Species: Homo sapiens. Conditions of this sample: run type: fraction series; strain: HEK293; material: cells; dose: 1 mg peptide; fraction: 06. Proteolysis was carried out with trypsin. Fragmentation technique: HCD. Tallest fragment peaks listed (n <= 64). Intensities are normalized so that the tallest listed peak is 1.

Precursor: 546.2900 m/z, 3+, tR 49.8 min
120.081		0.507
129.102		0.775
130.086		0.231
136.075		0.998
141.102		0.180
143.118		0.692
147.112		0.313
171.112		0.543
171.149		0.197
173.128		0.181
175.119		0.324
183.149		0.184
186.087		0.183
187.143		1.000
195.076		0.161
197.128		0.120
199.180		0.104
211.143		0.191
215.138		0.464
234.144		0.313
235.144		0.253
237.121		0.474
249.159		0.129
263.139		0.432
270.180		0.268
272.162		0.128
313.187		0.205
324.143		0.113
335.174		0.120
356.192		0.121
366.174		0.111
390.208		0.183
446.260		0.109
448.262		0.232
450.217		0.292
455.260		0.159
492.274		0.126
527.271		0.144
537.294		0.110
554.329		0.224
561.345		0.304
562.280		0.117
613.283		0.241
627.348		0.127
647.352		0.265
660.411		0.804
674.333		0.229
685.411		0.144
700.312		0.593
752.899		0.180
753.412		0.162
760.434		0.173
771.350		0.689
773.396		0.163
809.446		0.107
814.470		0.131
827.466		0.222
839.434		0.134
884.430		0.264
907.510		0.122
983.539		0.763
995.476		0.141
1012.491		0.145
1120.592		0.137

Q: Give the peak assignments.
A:
y1-H2O+: 129.102
y1-NH3+: 130.086
imm(Y): 136.075
a2+: 143.118
y1+: 147.112
b2+: 171.112
y2+: 234.144
b3+: 270.180
int LAS: 272.162
int VVN: 313.187
int VNAA: 356.192
y4+: 450.217
b6+: 554.329
y5+: 613.283
y6+: 700.312
y7+: 771.350
y8+: 884.430
y9+: 1012.491

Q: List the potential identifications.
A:
1. AVVVNAAQLASYSQ[+0.9840]SK (confidence 99%)